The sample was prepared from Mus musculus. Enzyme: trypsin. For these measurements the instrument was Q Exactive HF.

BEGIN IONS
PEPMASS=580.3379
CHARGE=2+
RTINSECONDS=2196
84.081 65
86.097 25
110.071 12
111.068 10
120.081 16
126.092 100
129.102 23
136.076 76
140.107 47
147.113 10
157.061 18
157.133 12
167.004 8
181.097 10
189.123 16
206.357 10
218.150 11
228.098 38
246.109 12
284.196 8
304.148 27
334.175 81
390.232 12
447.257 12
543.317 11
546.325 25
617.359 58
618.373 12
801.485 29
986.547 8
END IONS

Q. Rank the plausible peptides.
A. SSALK[+56.0262]AGVTAAK - probable, 90%

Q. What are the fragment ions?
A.
84.081 imm. K-NH3
86.097 imm. L/I
129.102 y1-H2O
147.113 y1
157.061 b2-H2O
218.150 y2
228.098 b3-H2O
246.109 b3
390.232 y4
543.317 b5
546.325 y6
617.359 y7
801.485 y8

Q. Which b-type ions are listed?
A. b3 and b5.

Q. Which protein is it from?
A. Carnitine O-palmitoyltransferase 2, mitochondrial (Cpt2, P52825), residues 420 to 431.